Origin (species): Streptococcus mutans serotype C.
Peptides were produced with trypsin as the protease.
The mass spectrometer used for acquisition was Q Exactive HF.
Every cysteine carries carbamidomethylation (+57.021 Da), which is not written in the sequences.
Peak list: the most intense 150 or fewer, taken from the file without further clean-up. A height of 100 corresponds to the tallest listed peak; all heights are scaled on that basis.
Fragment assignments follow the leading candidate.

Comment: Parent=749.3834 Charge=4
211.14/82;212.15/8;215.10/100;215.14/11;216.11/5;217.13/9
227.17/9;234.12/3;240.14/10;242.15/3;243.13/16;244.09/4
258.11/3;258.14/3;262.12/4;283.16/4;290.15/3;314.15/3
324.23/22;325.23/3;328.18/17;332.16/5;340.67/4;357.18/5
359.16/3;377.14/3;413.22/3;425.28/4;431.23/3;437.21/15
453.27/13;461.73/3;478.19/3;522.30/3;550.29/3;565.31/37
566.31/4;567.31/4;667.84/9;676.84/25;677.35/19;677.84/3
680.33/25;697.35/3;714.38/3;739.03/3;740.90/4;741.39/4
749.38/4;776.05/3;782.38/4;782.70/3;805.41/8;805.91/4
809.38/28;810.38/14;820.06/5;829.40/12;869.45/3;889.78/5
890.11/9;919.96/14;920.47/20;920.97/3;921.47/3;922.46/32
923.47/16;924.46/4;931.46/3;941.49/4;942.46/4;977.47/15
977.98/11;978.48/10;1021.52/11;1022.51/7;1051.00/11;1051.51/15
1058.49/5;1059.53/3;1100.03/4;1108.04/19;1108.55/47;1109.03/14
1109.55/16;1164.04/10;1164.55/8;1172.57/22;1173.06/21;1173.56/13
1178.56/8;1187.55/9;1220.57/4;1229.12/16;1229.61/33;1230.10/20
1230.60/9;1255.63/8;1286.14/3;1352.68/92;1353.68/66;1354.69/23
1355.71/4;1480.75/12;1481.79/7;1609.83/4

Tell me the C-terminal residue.
The residue is arginine (R).

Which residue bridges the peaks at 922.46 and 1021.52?
Measured gap 99.06 versus residue mass 99.07: a match to valine (V).

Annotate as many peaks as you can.
290.15 = y2 +DR | 437.21 = y3 +F | 565.31 = y4 +K | 680.33 = y5 +D | 340.67 = y5^2+ | 809.38 = y6 +E | 922.46 = y7 +L | 461.73 = y7^2+ | 1021.52 = y8 +V | 1108.55 = y9 +S | 1255.63 = y10 +F | 1352.68 = y11 +P | 676.84 = y11^2+ | 1480.75 = y12 +K | 740.90 = y12^2+ | 1609.83 = y13 +E | 805.41 = y13^2+ | 869.45 = y14^2+ +Q | 919.96 = y15^2+ +T | 977.47 = y16^2+ +D | 1051.00 = y17^2+ +F | 1108.04 = y18^2+ +N | 739.03 = y18^3+ | 1172.57 = y19^2+ +E | 1229.12 = y20^2+ +I | 889.78 = y22^3+ +PI | 215.10 = b2 +DV | 328.18 = b3 +L | 332.16 = y5-17^2+ | 667.84 = y11-18^2+ | 1164.04 = y19-17^2+ | 1220.57 = y20-17^2+ | 749.38 = prec^4+ | 211.14 = internal LP | 215.14 = internal IE-28 | 227.17 = internal II | 234.12 = internal NF-28 | 240.14 = internal EK-18 | 243.13 = internal IE | 244.09 = internal EN | 258.11 = internal QE | 258.14 = internal EK | 262.12 = internal NF | 324.23 = internal LPI | 357.18 = internal IEN | 431.23 = internal PFSV | 453.27 = internal PIIE | 567.31 = internal PIIEN | 714.38 = internal PIIENF | 212.15 = internal LP M+1 | 216.11 = b2 M+1 | 325.23 = internal LPI M+1 | 566.31 = y4 M+1 | 677.35 = y11^2+ M+1 | 677.84 = y11^2+ M+2 | 805.91 = y13^2+ M+1 | 810.38 = y6 M+1 | 890.11 = y22^3+ M+1 | 923.47 = y7 M+1 | 977.98 = y16^2+ M+1 | 978.48 = y16^2+ M+2 | 1051.51 = y17^2+ M+1 | 1109.55 = y9 M+1 | 1164.55 = y19-17^2+ M+1 | 1173.06 = y19^2+ M+1 | 1173.56 = y19^2+ M+2 | 1353.68 = y11 M+1 | 1354.69 = y11 M+2

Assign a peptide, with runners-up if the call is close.
DVLPIIENFDTQEKPFSVLEDKFDR
Confidence: high

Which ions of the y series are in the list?
y2, y3, y4, y5, y6, y7, y8, y9, y10, y11, y12, y13, y14, y15, y16, y17, y18, y19, y20 and y22.

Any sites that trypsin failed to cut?
1; cleavage was missed after K22.